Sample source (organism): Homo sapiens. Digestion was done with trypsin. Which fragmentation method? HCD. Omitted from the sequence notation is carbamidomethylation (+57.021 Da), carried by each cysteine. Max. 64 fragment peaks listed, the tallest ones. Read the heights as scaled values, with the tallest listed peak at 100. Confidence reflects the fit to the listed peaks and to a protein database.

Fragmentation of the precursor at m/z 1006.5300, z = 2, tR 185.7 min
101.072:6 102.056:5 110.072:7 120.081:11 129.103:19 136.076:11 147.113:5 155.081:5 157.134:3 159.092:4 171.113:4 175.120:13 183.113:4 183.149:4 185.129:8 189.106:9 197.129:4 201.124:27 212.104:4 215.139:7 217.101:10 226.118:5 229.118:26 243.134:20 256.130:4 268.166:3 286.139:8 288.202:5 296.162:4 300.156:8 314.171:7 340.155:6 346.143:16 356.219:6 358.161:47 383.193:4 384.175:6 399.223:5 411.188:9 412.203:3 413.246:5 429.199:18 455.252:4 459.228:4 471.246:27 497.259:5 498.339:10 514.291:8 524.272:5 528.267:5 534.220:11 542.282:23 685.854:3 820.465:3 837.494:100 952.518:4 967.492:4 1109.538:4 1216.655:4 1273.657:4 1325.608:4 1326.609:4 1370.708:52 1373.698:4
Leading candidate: DLELAVPGTYDPNQPIIR picked at isotope +1 - fairly confident, 90%
Mods: none
Calculated mass: 2010.0422 Da
Intensity explained: 71%
Protein match: Serine/threonine-protein kinase mTOR (MTOR, P42345)
Stretches of unproven order: D1-L2, G8-Y10, P12-Q14, P15-I16
Peak annotations:
imm Q 101.072
imm E 102.056
imm Y 136.076
internal PG 155.081
internal LA-CO 157.134
internal AV 171.113
y1 175.120
internal LA 185.129
internal VP 197.129
a2 201.124
internal PN 212.104
internal LE-CO 215.139
internal QP 226.118
b2 229.118
internal LE 243.134
internal PGT 256.130
internal AVP 268.166
y2 288.202
internal ELA-H2O 296.162
internal ELA 314.171
b3-H2O 340.155
internal LEL 356.219
b3 358.161
b4 471.246
y4 498.339
a5 514.291
b5-H2O 524.272
internal PGTYD 534.220
b5 542.282
y12++ 685.854
y7-NH3 820.465
y7 837.494
y8 952.518
y11 1273.657
y12 1370.708